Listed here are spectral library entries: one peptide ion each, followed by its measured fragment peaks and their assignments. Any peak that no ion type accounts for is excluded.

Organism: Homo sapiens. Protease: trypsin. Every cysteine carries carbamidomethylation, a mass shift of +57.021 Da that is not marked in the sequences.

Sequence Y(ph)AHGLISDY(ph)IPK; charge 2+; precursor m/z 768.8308
<peaks>
1) 357.251/364 [y3]
2) 359.063/289 [int. DY(ph)]
3) 559.182/170 [int. ISDY(ph)]
4) 600.271/182 [y4]
5) 611.792/586 [y10++]
6) 622.241/402 [b5]
7) 707.330/151 [a6]
8) 735.322/999 [b6]
9) 802.330/428 [y6]
10) 822.353/333 [b7]
11) 915.431/166 [y7]
12) 937.389/143 [b8]
13) 1028.506/175 [y8]
14) 1085.532/186 [y9]
15) 1293.472/269 [b10]
</peaks>
Reliability: 99%